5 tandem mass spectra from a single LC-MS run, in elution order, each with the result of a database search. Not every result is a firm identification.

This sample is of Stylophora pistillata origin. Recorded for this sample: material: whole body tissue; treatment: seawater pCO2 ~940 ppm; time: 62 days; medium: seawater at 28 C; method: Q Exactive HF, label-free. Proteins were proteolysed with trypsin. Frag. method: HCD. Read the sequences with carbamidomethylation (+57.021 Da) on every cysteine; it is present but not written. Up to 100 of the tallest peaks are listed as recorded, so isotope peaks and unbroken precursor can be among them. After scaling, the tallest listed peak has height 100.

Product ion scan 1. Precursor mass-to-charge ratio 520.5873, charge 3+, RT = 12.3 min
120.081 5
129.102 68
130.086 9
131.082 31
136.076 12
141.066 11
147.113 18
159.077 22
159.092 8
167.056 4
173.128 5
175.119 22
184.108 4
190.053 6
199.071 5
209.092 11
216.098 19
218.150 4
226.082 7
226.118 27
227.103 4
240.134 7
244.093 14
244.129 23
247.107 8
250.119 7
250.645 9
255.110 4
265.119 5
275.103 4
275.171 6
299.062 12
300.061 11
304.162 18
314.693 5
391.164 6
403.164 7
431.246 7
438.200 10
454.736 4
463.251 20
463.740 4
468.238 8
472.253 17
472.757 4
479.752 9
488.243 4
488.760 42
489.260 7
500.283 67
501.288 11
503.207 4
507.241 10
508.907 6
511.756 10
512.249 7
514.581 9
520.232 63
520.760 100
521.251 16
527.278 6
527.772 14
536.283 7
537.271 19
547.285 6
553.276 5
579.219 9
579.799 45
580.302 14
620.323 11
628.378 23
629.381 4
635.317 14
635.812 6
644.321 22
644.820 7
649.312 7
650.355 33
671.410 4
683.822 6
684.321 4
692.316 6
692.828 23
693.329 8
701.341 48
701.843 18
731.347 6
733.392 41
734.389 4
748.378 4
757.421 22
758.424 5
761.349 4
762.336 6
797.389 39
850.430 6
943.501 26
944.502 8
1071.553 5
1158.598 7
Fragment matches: none made
Proposed peptide: no reliable match

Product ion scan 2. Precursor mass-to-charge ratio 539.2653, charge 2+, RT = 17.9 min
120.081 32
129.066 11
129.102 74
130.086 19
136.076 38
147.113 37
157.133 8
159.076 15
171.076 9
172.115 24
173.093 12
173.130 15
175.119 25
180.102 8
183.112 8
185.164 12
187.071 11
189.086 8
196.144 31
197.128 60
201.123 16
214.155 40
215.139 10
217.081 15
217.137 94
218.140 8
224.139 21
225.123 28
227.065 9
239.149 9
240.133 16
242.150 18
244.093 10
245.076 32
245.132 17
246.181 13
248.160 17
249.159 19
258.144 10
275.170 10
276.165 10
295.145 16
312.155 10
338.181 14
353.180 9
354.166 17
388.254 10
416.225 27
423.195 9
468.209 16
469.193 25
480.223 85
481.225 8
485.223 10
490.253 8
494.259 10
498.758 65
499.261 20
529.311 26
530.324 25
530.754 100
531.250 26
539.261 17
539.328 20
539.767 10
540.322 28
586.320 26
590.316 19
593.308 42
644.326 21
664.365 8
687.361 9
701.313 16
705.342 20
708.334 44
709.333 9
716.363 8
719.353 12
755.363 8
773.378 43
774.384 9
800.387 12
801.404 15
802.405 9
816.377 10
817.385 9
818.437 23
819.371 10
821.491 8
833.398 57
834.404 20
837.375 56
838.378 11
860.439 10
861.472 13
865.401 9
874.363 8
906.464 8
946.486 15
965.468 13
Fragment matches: none made
Proposed peptide: no reliable match

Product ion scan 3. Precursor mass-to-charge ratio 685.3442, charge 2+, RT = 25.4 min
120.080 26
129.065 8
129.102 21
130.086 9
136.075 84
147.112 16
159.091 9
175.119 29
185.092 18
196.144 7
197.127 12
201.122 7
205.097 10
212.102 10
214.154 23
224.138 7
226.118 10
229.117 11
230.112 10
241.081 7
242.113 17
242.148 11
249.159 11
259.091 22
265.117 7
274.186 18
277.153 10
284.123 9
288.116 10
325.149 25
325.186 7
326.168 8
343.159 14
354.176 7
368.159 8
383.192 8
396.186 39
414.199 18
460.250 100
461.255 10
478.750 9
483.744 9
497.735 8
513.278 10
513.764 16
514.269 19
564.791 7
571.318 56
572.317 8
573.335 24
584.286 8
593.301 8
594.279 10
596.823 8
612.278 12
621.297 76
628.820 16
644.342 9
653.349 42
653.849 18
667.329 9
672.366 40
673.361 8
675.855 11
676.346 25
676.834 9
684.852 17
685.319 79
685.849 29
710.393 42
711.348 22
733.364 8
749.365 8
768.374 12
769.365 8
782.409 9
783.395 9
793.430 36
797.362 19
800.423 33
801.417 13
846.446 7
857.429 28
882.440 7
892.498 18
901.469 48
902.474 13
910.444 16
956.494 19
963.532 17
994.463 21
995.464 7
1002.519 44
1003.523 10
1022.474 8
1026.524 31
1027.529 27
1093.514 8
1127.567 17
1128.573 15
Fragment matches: y1 = 175.119; b2 = 185.092; int. AGT-H2O = 212.102; int. AGT = 230.112; b3 = 242.113; b4-H2O = 325.149; b4 = 343.159; b5-H2O = 396.186; b5 = 414.199; y4 = 460.250; y4 isotope = 461.255; y8++ = 478.750; y9++ = 514.269; y10++ = 564.791; y5 = 573.335; y11++ = 593.301; y12-CH4SO++ = 596.823; y12++ = 628.820; precursor-CH4SO++ = 653.349; precursor-CH4SO++ isotope = 653.849; precursor-H2O++ = 676.346; precursor-NH3++ = 676.834; y6 = 710.393; b8-CH4SO = 733.364; a8 = 769.365; y7-CH4SO = 793.430; b8 = 797.362; b9-CH4SO = 846.446; y7 = 857.429; y8-CH4SO = 892.498; b9 = 910.444; y8 = 956.494; y9-CH4SO = 963.532
Proposed peptide: [Acetyl]-AAGTAVM[Oxidation]HLPSTR
Estimated probability: 0.90
Other contenders: -

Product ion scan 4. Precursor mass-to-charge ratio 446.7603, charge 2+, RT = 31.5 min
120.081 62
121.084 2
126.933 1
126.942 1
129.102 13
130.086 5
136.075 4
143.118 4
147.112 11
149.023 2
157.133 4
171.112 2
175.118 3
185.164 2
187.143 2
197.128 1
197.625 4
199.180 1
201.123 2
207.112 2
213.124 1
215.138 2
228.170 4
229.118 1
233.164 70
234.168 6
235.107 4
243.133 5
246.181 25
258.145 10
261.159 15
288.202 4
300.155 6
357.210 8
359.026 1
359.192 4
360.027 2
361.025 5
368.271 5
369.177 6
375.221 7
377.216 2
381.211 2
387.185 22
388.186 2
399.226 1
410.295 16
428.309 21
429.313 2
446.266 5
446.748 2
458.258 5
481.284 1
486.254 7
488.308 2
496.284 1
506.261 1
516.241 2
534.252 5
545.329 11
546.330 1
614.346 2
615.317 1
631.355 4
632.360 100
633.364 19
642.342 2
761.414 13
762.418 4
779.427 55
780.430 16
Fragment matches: imm(F) = 120.081; imm(F) isotope = 121.084; y1-H2O = 129.102; y1-NH3 = 130.086; int. GL-CO = 143.118; y1 = 147.112; int. GL = 171.112; int. EV-CO = 201.123; int. FS-CO = 207.112; int. LE-CO = 215.138; y2-H2O = 228.170; int. EV = 229.118; a2 = 233.164; a2 isotope = 234.168; int. FS = 235.107; int. LE = 243.133; y2 = 246.181; int. SGL = 258.145; b2 = 261.159; int. GLE = 300.155; y3-H2O = 357.210; y3 = 375.221; y7-H2O++ = 381.211; int. SGLE = 387.185; int. SGLE isotope = 388.186; y4 = 488.308; y5 = 545.329; y5 isotope = 546.330; y6-H2O = 614.346; y6 = 632.360; y6 isotope = 633.364; y7-H2O = 761.414; y7-H2O isotope = 762.418; y7 = 779.427; y7 isotope = 780.430
Proposed peptide: IFSGLEVK
Estimated probability: 0.99
Other contenders: -

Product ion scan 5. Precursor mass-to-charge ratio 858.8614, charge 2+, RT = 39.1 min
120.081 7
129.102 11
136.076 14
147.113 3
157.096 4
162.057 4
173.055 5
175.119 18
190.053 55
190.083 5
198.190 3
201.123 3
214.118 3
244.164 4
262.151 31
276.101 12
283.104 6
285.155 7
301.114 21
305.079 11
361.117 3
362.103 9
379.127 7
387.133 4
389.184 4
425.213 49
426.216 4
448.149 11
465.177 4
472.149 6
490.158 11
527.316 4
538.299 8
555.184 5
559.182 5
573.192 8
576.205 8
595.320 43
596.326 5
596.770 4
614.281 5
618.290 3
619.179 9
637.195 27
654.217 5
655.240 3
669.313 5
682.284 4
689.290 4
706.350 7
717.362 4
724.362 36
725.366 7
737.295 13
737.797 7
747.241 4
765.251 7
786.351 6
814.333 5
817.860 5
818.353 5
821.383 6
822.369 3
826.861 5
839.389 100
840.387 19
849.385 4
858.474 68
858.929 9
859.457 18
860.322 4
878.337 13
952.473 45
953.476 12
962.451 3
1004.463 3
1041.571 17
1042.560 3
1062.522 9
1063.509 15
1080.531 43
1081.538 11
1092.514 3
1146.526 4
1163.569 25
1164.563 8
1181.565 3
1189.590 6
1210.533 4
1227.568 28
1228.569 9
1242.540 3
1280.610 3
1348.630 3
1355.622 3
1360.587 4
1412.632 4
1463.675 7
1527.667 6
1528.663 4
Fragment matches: none made
Proposed peptide: unidentified